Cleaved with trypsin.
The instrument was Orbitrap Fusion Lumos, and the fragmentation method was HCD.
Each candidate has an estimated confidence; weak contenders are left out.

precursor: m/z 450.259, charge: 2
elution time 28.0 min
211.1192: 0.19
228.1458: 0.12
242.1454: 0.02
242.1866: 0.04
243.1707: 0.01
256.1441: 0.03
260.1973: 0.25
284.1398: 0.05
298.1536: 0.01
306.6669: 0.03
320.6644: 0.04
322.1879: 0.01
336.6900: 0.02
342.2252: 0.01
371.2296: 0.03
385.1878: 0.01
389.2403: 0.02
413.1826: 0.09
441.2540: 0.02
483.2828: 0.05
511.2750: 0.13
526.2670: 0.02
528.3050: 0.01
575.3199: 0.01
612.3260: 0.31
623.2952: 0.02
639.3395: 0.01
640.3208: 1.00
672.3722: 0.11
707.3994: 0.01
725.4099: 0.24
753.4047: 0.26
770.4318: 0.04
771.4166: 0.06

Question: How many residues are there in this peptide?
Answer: 7 residues.

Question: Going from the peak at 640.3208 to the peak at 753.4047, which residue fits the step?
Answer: The peaks are 113.0839 apart, matching leucine or isoleucine (L/I) with residue mass 113.0841.

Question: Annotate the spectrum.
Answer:
| m/z | ion |
|---|---|
| 260.1973 | y2 |
| 389.2403 | y3 |
| 575.3199 | y4 |
| 672.3722 | y5 |
| 336.6900 | y5 2+ |
| 228.1458 | b2 |
| 511.2750 | b4 |
| 256.1441 | b4 2+ |
| 640.3208 | b5 |
| 320.6644 | b5 2+ |
| 753.4047 | b6 |
| 242.1866 | y2-H2O |
| 243.1707 | y2-NH3 |
| 371.2296 | y3-H2O |
| 211.1192 | b2-NH3 |
| 623.2952 | b5-NH3 |
| 483.2828 | a4 |
| 612.3260 | a5 |
| 725.4099 | a6 |
| 441.2540 | prec-H2O 2+ |
| 284.1398 | int PW |
| 413.1826 | int PWE |
| 526.2670 | int PWEL |

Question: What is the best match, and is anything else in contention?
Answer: ARPWELK
Probability: 0.99

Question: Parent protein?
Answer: NADH-ubiquinone oxidoreductase 78 kDa subunit, mitochondrial (CTHT_0005960, G0RYA1, Chaetomium thermophilum), residues 252 to 258.

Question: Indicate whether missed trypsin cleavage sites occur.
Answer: It has none.